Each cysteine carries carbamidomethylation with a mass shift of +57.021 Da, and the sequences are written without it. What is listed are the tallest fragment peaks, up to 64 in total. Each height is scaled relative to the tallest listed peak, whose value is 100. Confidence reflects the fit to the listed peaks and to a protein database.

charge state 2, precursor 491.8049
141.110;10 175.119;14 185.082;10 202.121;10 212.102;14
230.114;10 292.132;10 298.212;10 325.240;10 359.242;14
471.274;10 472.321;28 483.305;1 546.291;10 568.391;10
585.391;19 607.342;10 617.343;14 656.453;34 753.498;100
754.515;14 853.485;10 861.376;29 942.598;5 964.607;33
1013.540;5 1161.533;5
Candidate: QTPALIAIR
Assignment confidence: 0.90
Alternatives: QTPALIALR (confidence 0.10)
Mods: none; Calculated mass: 981.5971 Da; Error: -1.9 ppm; Backbone bonds with an ion: 5 of 8; Precursor neutral mass: 981.595 Da; Order taken from the database: Q1-T2, A4-L5, A7-I8
Assigned peaks (best match):
mz,ion
175.119,y1
359.242,y3
472.321,y4
656.453,y6
753.498,y7
230.114,b2
568.391,y5-NH3
212.102,b2-H2O
607.342,b6-NH3
202.121,a2
483.305,prec-NH3^2+
298.212,internal-ALI
754.515,y7 isotope

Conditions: The proteins underwent trypsin digestion.